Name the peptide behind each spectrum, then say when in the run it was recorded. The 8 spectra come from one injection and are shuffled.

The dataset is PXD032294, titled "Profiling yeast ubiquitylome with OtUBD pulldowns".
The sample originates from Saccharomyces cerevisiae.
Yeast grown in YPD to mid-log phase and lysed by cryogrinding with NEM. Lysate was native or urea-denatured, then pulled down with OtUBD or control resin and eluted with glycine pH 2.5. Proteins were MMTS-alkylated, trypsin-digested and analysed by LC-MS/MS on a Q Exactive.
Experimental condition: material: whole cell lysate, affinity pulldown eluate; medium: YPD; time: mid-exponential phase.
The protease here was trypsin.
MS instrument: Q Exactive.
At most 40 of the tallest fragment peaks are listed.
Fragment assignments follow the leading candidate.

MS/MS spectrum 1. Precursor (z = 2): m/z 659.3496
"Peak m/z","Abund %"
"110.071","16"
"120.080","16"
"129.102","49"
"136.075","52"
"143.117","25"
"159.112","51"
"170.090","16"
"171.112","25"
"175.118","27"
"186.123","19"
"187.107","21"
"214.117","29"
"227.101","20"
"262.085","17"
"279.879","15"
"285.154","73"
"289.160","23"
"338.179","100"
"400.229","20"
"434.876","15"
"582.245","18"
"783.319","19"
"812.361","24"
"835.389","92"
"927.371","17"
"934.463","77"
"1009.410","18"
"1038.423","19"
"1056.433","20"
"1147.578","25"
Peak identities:
m/z 175.118: y1+
m/z 400.229: y3+
m/z 934.463: y8+
m/z 1147.578: y10+
m/z 171.112: b2+
m/z 285.154: b3+
m/z 143.117: a2+
m/z 159.112: int VS-CO
m/z 186.123: int VN-CO
m/z 187.107: int VS
m/z 214.117: int VN
m/z 136.075: immonium Y
Assignment: AVNVVSQGYPQR - firm
RT: 58.1 min

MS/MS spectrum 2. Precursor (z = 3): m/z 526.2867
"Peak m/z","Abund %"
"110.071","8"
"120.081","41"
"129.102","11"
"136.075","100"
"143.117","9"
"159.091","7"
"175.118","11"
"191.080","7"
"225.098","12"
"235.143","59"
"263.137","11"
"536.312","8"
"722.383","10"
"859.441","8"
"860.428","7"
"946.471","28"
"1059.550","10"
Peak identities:
m/z 175.118: y1+
m/z 536.312: y4+
m/z 722.383: y6+
m/z 859.441: y7+
m/z 946.471: y8+
m/z 1059.550: y9+
m/z 263.137: b2+
m/z 235.143: a2+
m/z 225.098: int SH
m/z 110.071: immonium H
m/z 120.081: immonium F
m/z 136.075: immonium Y
Assignment: YVAAIISHADTLFR - firm
RT: 129.7 min

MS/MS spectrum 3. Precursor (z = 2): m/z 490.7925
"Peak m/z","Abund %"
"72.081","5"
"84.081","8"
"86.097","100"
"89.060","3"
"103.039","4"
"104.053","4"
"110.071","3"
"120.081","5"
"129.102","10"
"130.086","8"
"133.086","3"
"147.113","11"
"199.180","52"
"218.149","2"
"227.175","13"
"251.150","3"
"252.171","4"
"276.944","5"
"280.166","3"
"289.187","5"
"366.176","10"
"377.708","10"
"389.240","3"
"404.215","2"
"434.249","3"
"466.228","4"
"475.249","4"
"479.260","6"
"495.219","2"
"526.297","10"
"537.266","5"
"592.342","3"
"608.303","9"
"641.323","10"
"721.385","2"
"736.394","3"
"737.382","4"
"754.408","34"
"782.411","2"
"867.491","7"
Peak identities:
m/z 147.113: y1+
m/z 389.240: y3+
m/z 526.297: y4+
m/z 641.323: y5+
m/z 754.408: y6+
m/z 377.708: y6++
m/z 867.491: y7+
m/z 434.249: y7++
m/z 227.175: b2+
m/z 592.342: b5+
m/z 129.102: y1-H2O+
m/z 130.086: y1-NH3+
m/z 736.394: y6-H2O+
m/z 737.382: y6-NH3+
m/z 199.180: a2+
m/z 251.150: int HL
m/z 366.176: int IDH
m/z 479.260: int LIDH
m/z 495.219: int DHLE
m/z 84.081: immonium K-NH3
m/z 86.097: immonium L/I
m/z 110.071: immonium H
Assignment: LLIDHLEK - firm
RT: 78.4 min

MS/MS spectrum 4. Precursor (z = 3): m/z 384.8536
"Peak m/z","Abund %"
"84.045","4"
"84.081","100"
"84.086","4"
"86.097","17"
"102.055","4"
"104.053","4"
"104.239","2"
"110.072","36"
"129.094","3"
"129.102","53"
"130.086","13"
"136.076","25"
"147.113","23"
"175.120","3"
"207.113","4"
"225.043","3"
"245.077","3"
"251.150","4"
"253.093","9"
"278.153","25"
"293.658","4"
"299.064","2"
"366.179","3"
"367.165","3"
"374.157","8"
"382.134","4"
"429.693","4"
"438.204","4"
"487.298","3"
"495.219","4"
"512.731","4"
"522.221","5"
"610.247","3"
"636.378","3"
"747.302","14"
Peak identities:
m/z 147.113: y1+
m/z 278.153: y2+
m/z 522.221: y4+
m/z 512.731: y8++
m/z 438.204: b7++
m/z 129.102: y1-H2O+
m/z 130.086: y1-NH3+
m/z 429.693: b7-NH3++
m/z 366.179: int HDL
m/z 382.134: int HED
m/z 495.219: int DLHE
m/z 84.045: immonium E-H2O
m/z 84.081: immonium K-NH3
m/z 86.097: immonium L/I
m/z 102.055: immonium E
m/z 104.053: immonium M
m/z 110.072: immonium H
Assignment: KHDLHEDMK - firm
RT: 21.8 min

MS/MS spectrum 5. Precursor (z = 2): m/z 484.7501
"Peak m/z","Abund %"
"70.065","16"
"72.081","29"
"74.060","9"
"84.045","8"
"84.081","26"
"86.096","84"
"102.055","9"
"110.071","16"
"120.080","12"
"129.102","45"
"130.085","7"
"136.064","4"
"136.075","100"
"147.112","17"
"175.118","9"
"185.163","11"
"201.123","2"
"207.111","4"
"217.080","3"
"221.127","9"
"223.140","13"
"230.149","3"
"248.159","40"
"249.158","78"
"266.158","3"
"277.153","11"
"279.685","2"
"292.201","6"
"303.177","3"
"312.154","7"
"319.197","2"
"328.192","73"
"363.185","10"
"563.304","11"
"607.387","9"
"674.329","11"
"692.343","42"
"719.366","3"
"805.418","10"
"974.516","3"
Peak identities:
m/z 147.112: y1+
m/z 248.159: y2+
m/z 363.185: y3+
m/z 563.304: y5+
m/z 692.343: y6+
m/z 805.418: y7+
m/z 277.153: b2+
m/z 129.102: y1-H2O+
m/z 130.085: y1-NH3+
m/z 230.149: y2-H2O+
m/z 674.329: y6-H2O+
m/z 249.158: a2+
m/z 201.123: int SL
m/z 217.080: int ES
m/z 74.060: immonium T
m/z 84.045: immonium E-H2O
m/z 84.081: immonium K-NH3
m/z 86.096: immonium L/I
m/z 102.055: immonium E
m/z 136.075: immonium Y
Assignment: YIESLDTK - firm
RT: 54.2 min

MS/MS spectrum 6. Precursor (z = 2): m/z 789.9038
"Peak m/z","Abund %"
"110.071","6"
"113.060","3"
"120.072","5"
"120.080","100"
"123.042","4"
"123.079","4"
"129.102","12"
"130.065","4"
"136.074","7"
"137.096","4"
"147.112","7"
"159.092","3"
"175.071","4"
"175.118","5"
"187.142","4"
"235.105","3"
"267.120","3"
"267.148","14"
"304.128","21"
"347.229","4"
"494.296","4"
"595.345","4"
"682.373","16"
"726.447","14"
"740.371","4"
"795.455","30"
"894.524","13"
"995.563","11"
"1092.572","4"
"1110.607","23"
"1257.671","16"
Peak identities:
m/z 147.112: y1+
m/z 347.229: y3+
m/z 494.296: y4+
m/z 595.345: y5+
m/z 682.373: y6+
m/z 795.455: y7+
m/z 894.524: y8+
m/z 995.563: y9+
m/z 1110.607: y10+
m/z 1257.671: y11+
m/z 175.071: b2+
m/z 129.102: y1-H2O+
m/z 1092.572: y10-H2O+
m/z 304.128: b3-H2O+
m/z 235.105: int SF
m/z 120.080: immonium F
Assignment: SSFFDTVLSTFSLK - firm
RT: 168.7 min

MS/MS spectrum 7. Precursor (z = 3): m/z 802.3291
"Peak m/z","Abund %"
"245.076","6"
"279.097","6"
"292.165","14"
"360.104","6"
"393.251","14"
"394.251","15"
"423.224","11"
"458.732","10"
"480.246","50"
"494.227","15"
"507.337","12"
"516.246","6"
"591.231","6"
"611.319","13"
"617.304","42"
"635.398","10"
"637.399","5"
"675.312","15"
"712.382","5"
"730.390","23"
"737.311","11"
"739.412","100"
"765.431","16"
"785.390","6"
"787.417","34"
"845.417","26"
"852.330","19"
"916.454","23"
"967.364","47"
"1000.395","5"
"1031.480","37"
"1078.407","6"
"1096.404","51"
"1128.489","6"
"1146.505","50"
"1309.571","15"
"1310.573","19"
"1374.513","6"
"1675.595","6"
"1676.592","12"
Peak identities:
m/z 423.224: y3+
m/z 480.246: y4+
m/z 617.304: y5+
m/z 730.390: y6+
m/z 845.417: y7+
m/z 916.454: y8+
m/z 458.732: y8++
m/z 1031.480: y9+
m/z 516.246: y9++
m/z 1146.505: y10+
m/z 1309.571: y11+
m/z 292.165: b2+
m/z 494.227: b4+
m/z 737.311: b6+
m/z 852.330: b7+
m/z 967.364: b8+
m/z 1096.404: b9+
m/z 1675.595: b14+
m/z 712.382: y6-H2O+
m/z 1128.489: y10-H2O+
m/z 1078.407: b9-H2O+
m/z 245.076: int ED
m/z 279.097: int YD
m/z 360.104: int EDD
m/z 1310.573: y11+ 13C
Assignment: KYSDNEDDEYDDADLHGFEK - firm
RT: 76.9 min

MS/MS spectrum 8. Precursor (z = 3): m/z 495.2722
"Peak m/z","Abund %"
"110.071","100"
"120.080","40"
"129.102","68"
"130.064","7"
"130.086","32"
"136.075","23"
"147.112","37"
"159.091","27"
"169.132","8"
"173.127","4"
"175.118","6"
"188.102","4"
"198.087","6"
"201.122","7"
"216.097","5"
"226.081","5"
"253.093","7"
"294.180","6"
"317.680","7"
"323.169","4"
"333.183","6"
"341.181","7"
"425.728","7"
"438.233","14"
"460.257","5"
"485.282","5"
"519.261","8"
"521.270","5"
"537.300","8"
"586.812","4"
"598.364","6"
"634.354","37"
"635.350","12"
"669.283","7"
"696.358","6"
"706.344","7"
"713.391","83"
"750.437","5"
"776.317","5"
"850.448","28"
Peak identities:
m/z 147.112: y1+
m/z 294.180: y2+
m/z 438.233: y4+
m/z 537.300: y5+
m/z 634.354: y6+
m/z 317.680: y6++
m/z 485.282: b4+
m/z 598.364: b5+
m/z 713.391: b6+
m/z 850.448: b7+
m/z 425.728: b7++
m/z 129.102: y1-H2O+
m/z 130.086: y1-NH3+
m/z 696.358: b6-NH3+
m/z 586.812: b11-H2O++
m/z 173.127: int SI-CO
m/z 188.102: int QS-CO
m/z 198.087: int QS-H2O
m/z 201.122: int SI
m/z 216.097: int QS
m/z 253.093: int DH
m/z 341.181: int PVGS
m/z 110.071: immonium H
m/z 120.080: immonium F
Assignment: RQSILDHPVGSFK - firm
RT: 73.7 min